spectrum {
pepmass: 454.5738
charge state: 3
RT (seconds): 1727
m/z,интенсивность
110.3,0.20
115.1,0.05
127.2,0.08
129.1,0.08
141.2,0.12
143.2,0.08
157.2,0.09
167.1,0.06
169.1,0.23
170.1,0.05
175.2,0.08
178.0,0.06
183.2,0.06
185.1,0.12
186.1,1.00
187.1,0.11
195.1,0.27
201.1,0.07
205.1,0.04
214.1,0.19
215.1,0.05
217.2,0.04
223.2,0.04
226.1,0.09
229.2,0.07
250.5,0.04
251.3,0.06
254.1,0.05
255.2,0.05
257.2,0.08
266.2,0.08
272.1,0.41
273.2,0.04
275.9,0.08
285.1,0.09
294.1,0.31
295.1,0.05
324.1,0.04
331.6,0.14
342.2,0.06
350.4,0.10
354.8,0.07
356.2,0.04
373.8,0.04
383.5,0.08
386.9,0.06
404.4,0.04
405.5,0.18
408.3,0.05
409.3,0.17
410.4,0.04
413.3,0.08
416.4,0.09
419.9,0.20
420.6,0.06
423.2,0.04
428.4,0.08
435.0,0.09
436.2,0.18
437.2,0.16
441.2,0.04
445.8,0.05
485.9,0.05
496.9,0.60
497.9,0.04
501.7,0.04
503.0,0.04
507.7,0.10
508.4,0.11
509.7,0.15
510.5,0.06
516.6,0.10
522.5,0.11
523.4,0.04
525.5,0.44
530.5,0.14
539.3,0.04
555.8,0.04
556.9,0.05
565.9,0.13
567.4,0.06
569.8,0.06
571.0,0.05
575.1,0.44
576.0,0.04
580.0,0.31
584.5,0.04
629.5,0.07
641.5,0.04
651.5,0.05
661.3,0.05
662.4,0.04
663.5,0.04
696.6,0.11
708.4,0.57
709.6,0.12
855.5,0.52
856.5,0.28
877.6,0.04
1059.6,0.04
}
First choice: NVVGHFGELHPR, 99%
Elemental formula: C61H92N20O16; Share of listed intensity explained: 47%; Bond coverage: 10 of 11; Protein: Phenylalanine--tRNA ligase beta subunit (pheT, A0AAX3WMI9); Position in protein: 664-675; Taxon: Methylorubrum extorquens; Stretches of unproven order: N1-V2
Peak annotations: 157.2 -> y1-H2O or b3²⁺, 175.2 -> y1, 186.1 -> a2, 214.1 -> b2, 255.2 -> y2-NH3, 272.1 -> y2, 331.6 -> y8³⁺, 354.8 -> y6²⁺, 409.3 -> y3, 410.4 -> y3+i, 428.4 -> y7²⁺, 496.9 -> y8²⁺, 522.5 -> y4, 523.4 -> y4+i, 525.5 -> y9²⁺, 565.9 -> y10-H2O²⁺, 575.1 -> y10²⁺, 651.5 -> y5, 708.4 -> y6, 709.6 -> y6+i, 855.5 -> y7, 856.5 -> y7+i

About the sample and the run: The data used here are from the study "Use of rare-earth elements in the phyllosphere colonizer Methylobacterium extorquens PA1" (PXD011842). The material is from Methylorubrum extorquens PA1. The sample was digested using trypsin. Fragment spectra were generated by HCD and measured on Orbitrap Fusion. Low-resolution MS/MS; allow 0.5 m/z on fragment masses.